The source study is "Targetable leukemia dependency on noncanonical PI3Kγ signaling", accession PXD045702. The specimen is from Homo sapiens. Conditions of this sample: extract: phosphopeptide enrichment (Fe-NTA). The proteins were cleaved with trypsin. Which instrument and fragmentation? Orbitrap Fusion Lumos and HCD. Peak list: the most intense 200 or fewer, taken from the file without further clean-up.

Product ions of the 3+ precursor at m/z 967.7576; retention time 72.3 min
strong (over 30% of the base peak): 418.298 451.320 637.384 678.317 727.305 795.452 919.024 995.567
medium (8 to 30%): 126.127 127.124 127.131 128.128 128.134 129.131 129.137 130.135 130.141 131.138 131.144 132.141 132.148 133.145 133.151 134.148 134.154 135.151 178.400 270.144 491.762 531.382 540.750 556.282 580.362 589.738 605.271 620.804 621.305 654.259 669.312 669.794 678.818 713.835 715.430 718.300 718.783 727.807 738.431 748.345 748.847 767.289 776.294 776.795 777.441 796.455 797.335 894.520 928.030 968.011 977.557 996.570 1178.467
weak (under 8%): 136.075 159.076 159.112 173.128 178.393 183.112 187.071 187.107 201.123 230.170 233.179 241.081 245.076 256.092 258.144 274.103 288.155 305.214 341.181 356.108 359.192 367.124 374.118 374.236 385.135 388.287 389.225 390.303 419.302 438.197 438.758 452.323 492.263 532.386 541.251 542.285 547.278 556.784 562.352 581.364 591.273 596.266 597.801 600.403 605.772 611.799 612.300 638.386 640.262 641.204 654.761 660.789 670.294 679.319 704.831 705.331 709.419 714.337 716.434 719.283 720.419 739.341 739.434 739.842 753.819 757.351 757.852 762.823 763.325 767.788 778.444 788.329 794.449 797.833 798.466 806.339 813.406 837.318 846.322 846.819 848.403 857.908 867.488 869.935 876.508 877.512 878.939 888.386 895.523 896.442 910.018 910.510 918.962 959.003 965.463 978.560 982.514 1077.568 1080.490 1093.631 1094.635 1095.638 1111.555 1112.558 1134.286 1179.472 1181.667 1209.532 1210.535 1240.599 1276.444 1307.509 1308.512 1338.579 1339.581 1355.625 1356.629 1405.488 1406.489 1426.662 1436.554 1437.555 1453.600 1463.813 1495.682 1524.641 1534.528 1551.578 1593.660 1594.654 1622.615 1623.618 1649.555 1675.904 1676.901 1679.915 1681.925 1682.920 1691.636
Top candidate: [+304.2071]-ILS[+79.9663]DT[+79.9663]S[+79.9663]DEEDASVTVGTGEK[+304.2071] (prob. 0.98)
Mods: a TMTpro tag on the N-terminus, phosphorylation on S3, phosphorylation on T5, phosphorylation on S6 and a TMTpro tag on K20
Formula: C99[13C]14H190N23[15N]4O54P3
Calculated mass: 2900.2515 Da
Mass error: -0.2 ppm
Explained intensity: 52%
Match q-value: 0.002
Taxon: Homo sapiens
Residues the ladder does not order: S3-D4, T5-D7
Fragment ions:
451.32: y1
580.36: y2
637.38: y3
738.43: y4
795.45: y5
894.52: y6
995.57: y7
1094.64: y8
1181.67: y9
418.30: b1
531.38: b2
813.41: b4
1276.44: b7
1405.49: b8
1534.53: b9
1649.56: b10
562.35: y2-H2O
720.42: y4-H2O
777.44: y5-H2O
389.23: y5-H2O 2+
876.51: y6-H2O
438.76: y6-H2O 2+
977.56: y7-H2O
600.40: b3-H3PO4
715.43: b4-H3PO4
896.44: b5-H3PO4
1178.47: b7-H3PO4
1307.51: b8-H3PO4
1436.55: b9-H3PO4
1551.58: b10-H3PO4
1622.62: b11-H3PO4
390.30: a1
159.08: internal AS
159.11: internal SV-CO
173.13: internal VT-CO
183.11: internal VT-H2O
187.07: internal DA
187.11: internal SV
201.12: internal VT
245.08: internal DE
256.09: internal DAS-H2O
258.14: internal ASV
270.14: internal SVT-H2O
274.10: internal DAS
288.16: internal SVT
356.11: internal DEE-H2O
359.19: internal ASVT
374.12: internal DEE
305.21: tag ion
126.13: reporter ion
127.12: reporter ion
127.13: reporter ion
128.13: reporter ion
128.13: reporter ion
129.13: reporter ion
129.14: reporter ion
130.14: reporter ion
130.14: reporter ion
131.14: reporter ion
131.14: reporter ion
132.14: reporter ion
132.15: reporter ion
133.15: reporter ion
133.15: reporter ion
134.15: reporter ion
134.15: reporter ion
135.15: reporter ion
419.30: b1 13C
452.32: y1 13C
532.39: b2 13C
581.36: y2 13C
638.39: y3 13C
716.43: b4-H3PO4 13C
739.43: y4 13C
778.44: y5-H2O 13C
796.46: y5 13C
877.51: y6-H2O 13C
895.52: y6 13C
978.56: y7-H2O 13C
996.57: y7 13C
1095.64: y8 13C
1179.47: b7-H3PO4 13C
1308.51: b8-H3PO4 13C
1406.49: b8 13C
1437.56: b9-H3PO4 13C
1623.62: b11-H3PO4 13C